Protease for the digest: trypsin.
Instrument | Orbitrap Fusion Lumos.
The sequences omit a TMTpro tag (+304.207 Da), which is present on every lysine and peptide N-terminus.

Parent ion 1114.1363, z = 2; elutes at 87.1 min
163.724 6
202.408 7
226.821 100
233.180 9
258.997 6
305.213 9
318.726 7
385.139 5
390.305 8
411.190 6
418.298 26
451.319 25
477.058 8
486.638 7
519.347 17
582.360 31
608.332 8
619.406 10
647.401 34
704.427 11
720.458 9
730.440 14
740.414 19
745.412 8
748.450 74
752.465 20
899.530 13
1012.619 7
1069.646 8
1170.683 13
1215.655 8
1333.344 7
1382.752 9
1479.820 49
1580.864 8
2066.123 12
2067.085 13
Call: LTGATPPDTGIFGIMK
Probability: 99%
Lower-ranked matches: none close
Modifications: only the fixed ones
Calculated mass: 2226.2579 Da
Precursor error: +0.1 ppm
Share of listed intensity explained: 66%
Backbone bonds with an ion: 12 of 15
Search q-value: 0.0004
Observed mass: 2226.258 Da
Stretches of unproven order: G3-A4, P7-D8, G13-I14
Identified fragments:
| m/z | ion |
|---|---|
| 451.319 | y1 |
| 582.360 | y2 |
| 752.465 | y4 |
| 899.530 | y5 |
| 1012.619 | y6 |
| 1069.646 | y7 |
| 1170.683 | y8 |
| 1382.752 | y10 |
| 1479.820 | y11 |
| 740.414 | y11^2 |
| 1580.864 | y12 |
| 418.298 | b1 |
| 519.347 | b2 |
| 647.401 | b4 |
| 748.450 | b5 |
| 1215.655 | b10 |
| 730.440 | b5-18 |
| 390.305 | a1 |
| 619.406 | a4 |
| 720.458 | a5 |
| 411.190 | internal-TPPD |
| 305.213 | intact tag |